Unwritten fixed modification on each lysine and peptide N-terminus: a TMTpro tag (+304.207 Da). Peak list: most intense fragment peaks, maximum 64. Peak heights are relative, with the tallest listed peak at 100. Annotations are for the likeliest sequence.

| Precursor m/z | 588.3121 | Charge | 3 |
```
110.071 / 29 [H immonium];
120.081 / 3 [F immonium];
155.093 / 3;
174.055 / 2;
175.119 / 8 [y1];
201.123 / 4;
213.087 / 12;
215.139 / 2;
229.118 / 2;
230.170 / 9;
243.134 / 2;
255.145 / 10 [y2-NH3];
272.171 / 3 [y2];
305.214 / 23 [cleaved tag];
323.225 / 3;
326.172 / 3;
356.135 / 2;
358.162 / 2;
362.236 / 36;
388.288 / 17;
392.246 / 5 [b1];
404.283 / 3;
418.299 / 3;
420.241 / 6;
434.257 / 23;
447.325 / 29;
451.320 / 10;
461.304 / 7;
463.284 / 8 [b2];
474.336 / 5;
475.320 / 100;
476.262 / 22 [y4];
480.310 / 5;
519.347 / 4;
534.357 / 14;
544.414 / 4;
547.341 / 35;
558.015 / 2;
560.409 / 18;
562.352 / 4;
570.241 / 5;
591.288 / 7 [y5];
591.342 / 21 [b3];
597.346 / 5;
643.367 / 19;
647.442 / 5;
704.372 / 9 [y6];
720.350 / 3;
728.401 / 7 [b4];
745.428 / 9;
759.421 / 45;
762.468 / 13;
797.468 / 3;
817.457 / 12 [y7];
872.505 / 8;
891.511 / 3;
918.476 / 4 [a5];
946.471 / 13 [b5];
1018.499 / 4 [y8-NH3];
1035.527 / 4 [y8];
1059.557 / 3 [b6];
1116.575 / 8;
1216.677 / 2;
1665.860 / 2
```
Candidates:
- SAQHW(diox)LLDGFPR (highly likely)
Mods: dioxidation on W5 | Elemental formula: C74[13C]7H120N20[15N]2O22 | Calculated monoisotopic mass: 1761.9123 Da | Share of listed intensity explained: 28% | Bond coverage: 10 of 11 | Protein match: Adenylate kinase 4, mitochondrial (Ak4, Q9WUR9) | Protein positions: 81-92 | Neutral mass: 1761.914 Da | Order not fixed by the main ion series: G9-F10

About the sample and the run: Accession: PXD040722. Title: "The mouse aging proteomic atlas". Sampled organism(s): Mus musculus. Recorded for this sample: strain: C57BL/6J; genotype: wild type; mixed in run: ages 6, 15, 24 and 30 months. enzyme=trypsin. Spectra were acquired on Orbitrap Fusion Lumos.